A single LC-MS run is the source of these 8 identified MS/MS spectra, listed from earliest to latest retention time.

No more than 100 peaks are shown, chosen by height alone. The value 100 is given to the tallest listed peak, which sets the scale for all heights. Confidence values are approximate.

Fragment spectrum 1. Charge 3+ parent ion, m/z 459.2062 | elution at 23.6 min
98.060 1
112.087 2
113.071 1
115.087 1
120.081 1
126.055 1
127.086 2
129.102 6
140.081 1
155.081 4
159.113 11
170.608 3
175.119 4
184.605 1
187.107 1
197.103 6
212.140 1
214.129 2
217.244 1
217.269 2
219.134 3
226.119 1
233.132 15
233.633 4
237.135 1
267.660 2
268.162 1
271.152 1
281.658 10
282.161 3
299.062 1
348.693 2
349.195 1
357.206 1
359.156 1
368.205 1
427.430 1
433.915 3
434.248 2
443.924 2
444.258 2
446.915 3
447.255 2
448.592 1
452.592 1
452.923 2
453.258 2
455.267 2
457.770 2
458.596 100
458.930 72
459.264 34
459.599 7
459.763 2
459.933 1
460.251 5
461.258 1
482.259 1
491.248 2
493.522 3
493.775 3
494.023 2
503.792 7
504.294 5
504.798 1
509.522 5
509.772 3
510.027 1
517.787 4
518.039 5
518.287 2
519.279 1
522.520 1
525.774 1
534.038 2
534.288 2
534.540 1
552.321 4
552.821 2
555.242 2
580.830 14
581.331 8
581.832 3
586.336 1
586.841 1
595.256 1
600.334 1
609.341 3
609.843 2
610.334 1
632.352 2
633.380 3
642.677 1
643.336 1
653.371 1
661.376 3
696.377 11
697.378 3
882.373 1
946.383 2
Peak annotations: 555.242 -> y5; 946.383 -> y8 +DFE; 595.256 -> y10(2+) +DK; 187.107 -> b2 +SV; 129.102 -> y1-18; 491.248 -> y5-64; 159.113 -> a2; 120.081 -> imm(F)
Top candidate: SVDKDFESSSM[Oxidation]K - very likely
Neutral mass: 1374.597 Da
Likely interfering peptide: GRGPPPVPRPTSR (3+, m/z 458.60): 175.119 -> y1; 214.129 -> b2; 271.152 -> b3; 368.205 -> b4; 460.251 -> y4; 661.376 -> b7

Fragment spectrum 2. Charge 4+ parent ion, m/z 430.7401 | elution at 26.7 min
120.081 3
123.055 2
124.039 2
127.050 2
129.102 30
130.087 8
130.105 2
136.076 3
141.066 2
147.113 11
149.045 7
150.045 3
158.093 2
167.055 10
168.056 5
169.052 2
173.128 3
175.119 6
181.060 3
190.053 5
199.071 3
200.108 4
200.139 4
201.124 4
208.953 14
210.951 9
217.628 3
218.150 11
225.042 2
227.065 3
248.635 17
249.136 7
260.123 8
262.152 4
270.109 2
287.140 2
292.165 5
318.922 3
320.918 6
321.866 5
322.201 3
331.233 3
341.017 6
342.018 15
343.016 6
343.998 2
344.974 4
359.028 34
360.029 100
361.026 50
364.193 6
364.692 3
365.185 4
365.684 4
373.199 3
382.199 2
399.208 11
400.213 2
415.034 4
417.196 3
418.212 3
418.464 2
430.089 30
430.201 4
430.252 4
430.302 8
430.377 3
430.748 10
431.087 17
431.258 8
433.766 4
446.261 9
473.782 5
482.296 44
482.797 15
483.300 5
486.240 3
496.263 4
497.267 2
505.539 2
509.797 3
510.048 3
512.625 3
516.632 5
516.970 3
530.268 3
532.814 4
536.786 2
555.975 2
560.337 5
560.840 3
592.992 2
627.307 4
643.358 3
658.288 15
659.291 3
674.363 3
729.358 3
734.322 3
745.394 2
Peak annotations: 175.119 -> y1 +R; 433.766 -> y7(2+); 482.296 -> y8(2+) +P; 321.866 -> y8(3+); 560.337 -> y10(2+) +GV; 516.632 -> y14(3+); 658.288 -> b7; 158.093 -> y1-17; 473.782 -> y8-17(2+); 322.201 -> y8(3+) isotope; 482.797 -> y8(2+) isotope; 483.300 -> y8(2+) 2nd isotope; 516.970 -> y14(3+) isotope; 560.840 -> y10(2+) isotope; 659.291 -> b7 isotope
Top candidate: GDNRSAGVPSRVIHVR - very likely
Neutral mass: 1718.931 Da

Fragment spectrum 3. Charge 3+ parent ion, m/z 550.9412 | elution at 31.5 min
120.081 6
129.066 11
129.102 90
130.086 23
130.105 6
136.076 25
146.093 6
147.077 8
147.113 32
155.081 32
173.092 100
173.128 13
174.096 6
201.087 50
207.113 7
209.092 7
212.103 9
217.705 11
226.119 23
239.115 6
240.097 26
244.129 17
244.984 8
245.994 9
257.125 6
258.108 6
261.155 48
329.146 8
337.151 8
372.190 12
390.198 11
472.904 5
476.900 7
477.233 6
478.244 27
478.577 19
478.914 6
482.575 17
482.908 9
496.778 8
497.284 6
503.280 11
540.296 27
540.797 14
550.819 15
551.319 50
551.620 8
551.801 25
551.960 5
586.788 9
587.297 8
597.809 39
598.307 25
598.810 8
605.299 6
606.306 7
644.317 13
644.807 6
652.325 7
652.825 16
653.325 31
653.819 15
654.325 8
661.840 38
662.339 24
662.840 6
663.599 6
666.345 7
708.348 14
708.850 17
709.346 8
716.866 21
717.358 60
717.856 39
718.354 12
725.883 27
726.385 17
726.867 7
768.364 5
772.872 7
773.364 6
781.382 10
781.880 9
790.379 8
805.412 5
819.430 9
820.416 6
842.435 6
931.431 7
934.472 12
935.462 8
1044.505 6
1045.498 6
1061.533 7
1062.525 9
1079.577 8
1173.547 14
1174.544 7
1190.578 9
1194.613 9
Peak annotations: 147.113 -> y1 +K; 261.155 -> y2 +N; 390.198 -> y3 +E; 503.280 -> y4 +L; 666.345 -> y5 +Y; 496.778 -> y8(2+) +GRL; 1079.577 -> y9 +S; 540.296 -> y9(2+); 1194.613 -> y10 +D; 597.809 -> y10(2+); 661.840 -> y11(2+) +Q; 790.379 -> y13(2+) +EQ; 201.087 -> b2 +AE; 329.146 -> b3 +Q; 129.102 -> y1-18; 130.086 -> y1-17; 244.129 -> y2-17; 372.190 -> y3-18; 652.825 -> y11-18(2+); 653.325 -> y11-17(2+); 716.866 -> y12-18(2+); 717.358 -> y12-17(2+); 781.382 -> y13-18(2+); 173.092 -> a2; 240.097 -> int EQ-18; 257.125 -> int QQ; 258.108 -> int EQ; 136.076 -> imm(Y); 130.105 -> y1-18 isotope; 174.096 -> a2 isotope; 497.284 -> y8(2+) isotope; 540.797 -> y9(2+) isotope; 598.307 -> y10(2+) isotope; 598.810 -> y10(2+) 2nd isotope; 662.339 -> y11(2+) isotope; 662.840 -> y11(2+) 2nd isotope; 717.856 -> y12-17(2+) isotope; 718.354 -> y12-17(2+) 2nd isotope; 781.880 -> y13-18(2+) isotope
Top candidate: AEQQDSGRLYLENK - near certain
Neutral mass: 1649.802 Da

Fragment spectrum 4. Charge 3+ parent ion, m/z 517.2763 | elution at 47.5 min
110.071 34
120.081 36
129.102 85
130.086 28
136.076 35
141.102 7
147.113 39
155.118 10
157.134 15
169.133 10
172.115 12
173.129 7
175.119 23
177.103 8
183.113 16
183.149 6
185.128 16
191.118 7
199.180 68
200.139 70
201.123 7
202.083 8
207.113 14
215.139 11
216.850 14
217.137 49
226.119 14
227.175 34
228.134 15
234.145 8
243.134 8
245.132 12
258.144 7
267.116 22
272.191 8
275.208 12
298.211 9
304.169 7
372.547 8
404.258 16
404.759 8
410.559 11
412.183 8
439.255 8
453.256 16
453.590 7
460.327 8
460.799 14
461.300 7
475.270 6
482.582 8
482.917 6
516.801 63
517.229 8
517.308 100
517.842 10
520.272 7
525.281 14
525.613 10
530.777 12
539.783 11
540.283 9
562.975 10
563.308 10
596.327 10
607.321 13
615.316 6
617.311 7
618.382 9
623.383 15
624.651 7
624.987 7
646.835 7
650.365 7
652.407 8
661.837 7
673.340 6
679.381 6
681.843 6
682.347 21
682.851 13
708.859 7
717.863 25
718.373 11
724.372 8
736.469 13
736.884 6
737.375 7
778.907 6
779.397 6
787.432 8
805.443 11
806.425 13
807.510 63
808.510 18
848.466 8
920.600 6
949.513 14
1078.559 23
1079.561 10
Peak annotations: 147.113 -> y1 +K; 275.208 -> y2 +K; 618.382 -> y5 +ETI; 848.466 -> y7 +TE; 949.513 -> y8 +T; 475.270 -> y8(2+); 1078.559 -> y9 +E; 539.783 -> y9(2+); 596.327 -> y10(2+) +I; 661.837 -> y11(2+) +M; 228.134 -> b2 +NL; 129.102 -> y1-18; 130.086 -> y1-17; 530.777 -> y9-18(2+); 200.139 -> a2; 540.283 -> y9(2+) isotope; 1079.561 -> y9 isotope
Top candidate: NLMIETTEETIKK - near certain
Neutral mass: 1548.807 Da

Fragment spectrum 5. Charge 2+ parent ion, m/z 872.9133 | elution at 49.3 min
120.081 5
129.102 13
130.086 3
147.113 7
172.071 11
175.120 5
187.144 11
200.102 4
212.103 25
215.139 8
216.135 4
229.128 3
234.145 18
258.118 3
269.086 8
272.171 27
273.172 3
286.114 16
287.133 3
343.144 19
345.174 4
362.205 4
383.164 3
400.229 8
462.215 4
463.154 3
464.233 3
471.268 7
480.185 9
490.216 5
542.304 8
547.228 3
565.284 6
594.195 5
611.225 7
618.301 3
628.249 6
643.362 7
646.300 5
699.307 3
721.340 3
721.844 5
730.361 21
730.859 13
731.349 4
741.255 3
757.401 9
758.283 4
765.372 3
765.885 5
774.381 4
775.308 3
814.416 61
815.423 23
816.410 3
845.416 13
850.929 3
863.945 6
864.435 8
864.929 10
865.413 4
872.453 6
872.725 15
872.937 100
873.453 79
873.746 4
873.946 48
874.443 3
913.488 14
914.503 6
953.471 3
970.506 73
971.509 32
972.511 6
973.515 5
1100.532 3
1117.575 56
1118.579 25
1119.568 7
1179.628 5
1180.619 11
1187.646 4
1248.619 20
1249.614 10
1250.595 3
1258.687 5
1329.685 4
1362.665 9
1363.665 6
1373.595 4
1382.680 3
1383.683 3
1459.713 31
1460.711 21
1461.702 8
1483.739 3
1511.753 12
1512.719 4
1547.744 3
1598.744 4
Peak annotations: 175.120 -> y1 +R; 272.171 -> y2 +P; 400.229 -> y3 +Q; 471.268 -> y4 +A; 542.304 -> y5 +A; 643.362 -> y6 +T; 757.401 -> y7 +N; 814.416 -> y8 +G; 913.488 -> y9 +V; 970.506 -> y10 +G; 1117.575 -> y11 +F; 1248.619 -> y12 +M; 1362.665 -> y13 +N; 1459.713 -> y14 +P; 730.361 -> y14(2+); 172.071 -> b2 +NG; 286.114 -> b3 +N; 383.164 -> b4 +P; 628.249 -> b6 +NM; 775.308 -> b7 +F; 953.471 -> y10-17; 721.844 -> y14-17(2+); 269.086 -> b3-17; 480.185 -> b5-17; 611.225 -> b6-17; 758.283 -> b7-17; 258.118 -> a3; 200.102 -> int AQ; 212.103 -> int NP; 287.133 -> int NTA; 343.144 -> int PNM; 490.216 -> int PNMF; 646.300 -> int PNMFGV; 120.081 -> imm(F); 273.172 -> y2 isotope; 730.859 -> y14(2+) isotope; 815.423 -> y8 isotope; 971.509 -> y10 isotope; 972.511 -> y10 2nd isotope; 973.515 -> y10 3rd isotope; 1118.579 -> y11 isotope; 1249.614 -> y12 isotope; 1363.665 -> y13 isotope; 1460.711 -> y14 isotope
Top candidate: NGNPNMFGVGNTAAQPR - near certain
Neutral mass: 1743.812 Da

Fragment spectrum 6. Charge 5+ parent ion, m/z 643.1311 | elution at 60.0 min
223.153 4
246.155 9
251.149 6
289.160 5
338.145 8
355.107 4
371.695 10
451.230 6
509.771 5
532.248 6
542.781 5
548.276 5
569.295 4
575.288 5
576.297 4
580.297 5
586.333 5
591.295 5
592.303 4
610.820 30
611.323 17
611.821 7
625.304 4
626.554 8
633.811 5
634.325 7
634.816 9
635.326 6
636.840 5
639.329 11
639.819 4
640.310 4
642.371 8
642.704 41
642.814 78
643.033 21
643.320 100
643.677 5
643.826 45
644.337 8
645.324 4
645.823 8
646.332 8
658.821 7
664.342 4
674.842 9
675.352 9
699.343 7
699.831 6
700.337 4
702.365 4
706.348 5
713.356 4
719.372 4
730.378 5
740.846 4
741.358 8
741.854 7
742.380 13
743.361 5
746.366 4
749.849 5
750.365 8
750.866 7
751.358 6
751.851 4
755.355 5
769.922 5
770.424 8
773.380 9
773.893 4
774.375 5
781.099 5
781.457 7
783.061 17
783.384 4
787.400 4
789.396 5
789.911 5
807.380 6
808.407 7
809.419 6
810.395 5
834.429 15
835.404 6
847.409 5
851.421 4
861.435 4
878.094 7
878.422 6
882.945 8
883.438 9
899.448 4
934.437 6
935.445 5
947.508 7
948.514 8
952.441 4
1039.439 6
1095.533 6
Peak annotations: 289.160 -> y2 +NR; 532.248 -> y4 +QD; 645.324 -> y5 +L; 742.380 -> y6 +P; 371.695 -> y6(2+); 542.781 -> y10(2+); 847.409 -> y16(2+); 882.945 -> y17(2+) +A; 251.149 -> b2 +IH; 509.771 -> b9(2+); 575.288 -> b10(2+) +M; 639.329 -> b11(2+) +Q; 674.842 -> b12(2+) +A; 569.295 -> y11-18(2+); 810.395 -> y15-17(2+); 223.153 -> a2
Top candidate: IHIHLGSPYMQAVAGPMRPASPSAPLQDNR - very likely
Neutral mass: 3210.619 Da

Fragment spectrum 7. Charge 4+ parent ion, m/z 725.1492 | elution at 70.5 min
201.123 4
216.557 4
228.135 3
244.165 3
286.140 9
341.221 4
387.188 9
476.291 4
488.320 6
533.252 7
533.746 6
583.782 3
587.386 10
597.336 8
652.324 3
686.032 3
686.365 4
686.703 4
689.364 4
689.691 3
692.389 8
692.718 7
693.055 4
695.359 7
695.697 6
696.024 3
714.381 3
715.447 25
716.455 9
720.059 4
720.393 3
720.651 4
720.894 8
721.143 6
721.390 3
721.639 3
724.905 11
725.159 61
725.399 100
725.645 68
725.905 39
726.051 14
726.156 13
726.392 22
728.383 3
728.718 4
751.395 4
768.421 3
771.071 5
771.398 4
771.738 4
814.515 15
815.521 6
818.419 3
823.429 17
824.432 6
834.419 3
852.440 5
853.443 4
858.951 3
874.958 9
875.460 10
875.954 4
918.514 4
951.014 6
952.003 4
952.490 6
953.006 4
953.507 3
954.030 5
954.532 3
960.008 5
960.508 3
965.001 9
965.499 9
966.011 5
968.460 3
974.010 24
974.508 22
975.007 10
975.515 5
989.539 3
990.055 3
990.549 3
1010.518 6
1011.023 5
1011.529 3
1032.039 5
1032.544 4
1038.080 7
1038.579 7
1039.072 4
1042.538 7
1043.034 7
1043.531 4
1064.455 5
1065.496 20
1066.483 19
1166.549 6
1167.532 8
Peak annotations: 488.320 -> y4; 587.386 -> y5 +V; 715.447 -> y6 +Q; 814.515 -> y7 +V; 476.291 -> y8(2+) +H; 918.514 -> y16(2+); 954.030 -> y17(2+) +A; 1038.080 -> y19(2+) +PA; 692.389 -> y19(3+); 597.336 -> b5; 823.429 -> b7 +PE; 818.419 -> b15(2+); 874.958 -> b16(2+) +L; 974.010 -> b18(2+) +PT; 1042.538 -> b19(2+) +H; 695.359 -> b19(3+); 728.383 -> b20(3+) +V; 771.071 -> b21(3+) +Q; 965.001 -> b18-18(2+); 720.651 -> p-18(4+); 720.894 -> p-17(4+); 201.123 -> int VT; 228.135 -> int VQ; 692.718 -> y19(3+) isotope; 693.055 -> y19(3+) 2nd isotope; 695.697 -> b19(3+) isotope; 716.455 -> y6 isotope; 721.143 -> p-17(4+) isotope; 721.390 -> p-17(4+) 2nd isotope; 721.639 -> p-17(4+) 3rd isotope; 728.718 -> b20(3+) isotope; 815.521 -> y7 isotope; 824.432 -> b7 isotope; 875.460 -> b16(2+) isotope; 875.954 -> b16(2+) 2nd isotope; 954.532 -> y17(2+) isotope; 965.499 -> b18-18(2+) isotope; 974.508 -> b18(2+) isotope; 975.007 -> b18(2+) 2nd isotope; 975.515 -> b18(2+) 3rd isotope; 1038.579 -> y19(2+) isotope; 1039.072 -> y19(2+) 2nd isotope; 1043.034 -> b19(2+) isotope; 1043.531 -> b19(2+) 2nd isotope
Top candidate: [Acetyl]-ALVRDPEPAAGSSRWLPTHVQVTVLR - very likely
Neutral mass: 2896.568 Da

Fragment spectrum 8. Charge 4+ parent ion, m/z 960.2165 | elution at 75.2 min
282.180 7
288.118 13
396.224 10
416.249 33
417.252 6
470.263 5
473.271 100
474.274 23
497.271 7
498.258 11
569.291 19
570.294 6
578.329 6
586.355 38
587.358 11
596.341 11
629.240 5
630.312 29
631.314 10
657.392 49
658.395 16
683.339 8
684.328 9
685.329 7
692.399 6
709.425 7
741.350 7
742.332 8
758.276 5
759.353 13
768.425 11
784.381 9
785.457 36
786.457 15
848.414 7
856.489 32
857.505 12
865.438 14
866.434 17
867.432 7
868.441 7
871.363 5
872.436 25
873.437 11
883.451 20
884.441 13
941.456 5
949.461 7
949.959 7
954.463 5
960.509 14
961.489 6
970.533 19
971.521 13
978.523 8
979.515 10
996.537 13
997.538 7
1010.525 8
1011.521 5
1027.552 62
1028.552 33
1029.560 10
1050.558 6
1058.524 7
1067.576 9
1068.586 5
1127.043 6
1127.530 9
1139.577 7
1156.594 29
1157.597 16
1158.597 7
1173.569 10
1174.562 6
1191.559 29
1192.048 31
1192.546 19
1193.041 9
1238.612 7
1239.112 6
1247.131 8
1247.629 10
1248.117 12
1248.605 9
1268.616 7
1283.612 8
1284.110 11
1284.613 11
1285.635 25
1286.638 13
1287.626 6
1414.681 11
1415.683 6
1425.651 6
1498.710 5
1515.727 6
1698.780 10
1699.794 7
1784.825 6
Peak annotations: 630.312 -> y5; 759.353 -> y6 +E; 872.436 -> y7 +L; 971.521 -> y8 +V; 1058.524 -> y9 +S; 1173.569 -> y10 +D; 1498.710 -> b13; 1698.780 -> b15 +AE; 1127.043 -> b20(2+); 1191.559 -> b21(2+) +E; 1283.612 -> b23(2+) +LA; 741.350 -> y6-18; 742.332 -> y6-17; 954.463 -> y8-17; 784.381 -> y14-18(2+); 949.461 -> y17-17(2+); 1425.651 -> b26-17(2+); 631.314 -> y5 isotope; 873.437 -> y7 isotope; 949.959 -> y17-17(2+) isotope; 1174.562 -> y10 isotope; 1284.110 -> b23(2+) isotope; 1284.613 -> b23(2+) 2nd isotope; 1699.794 -> b15 isotope
Top candidate: EQTRTPDEVLEAEAEPKAEEELAVDSVLEPEQEK - very likely
Neutral mass: 3836.837 Da

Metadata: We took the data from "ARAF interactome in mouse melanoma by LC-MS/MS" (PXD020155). Sampled organism(s): Mus musculus. Sample conditions: strain: NRAS-mutated mouse melanoma cells; material: cultured melanoma cells; medium: HAM F-12 with 10% fetal bovine serum; extract: anti-ARAF immunoprecipitation, on-bead tryptic digest. Protease for the digest: trypsin. Instrument: Q Exactive HF-X; fragmentation: HCD.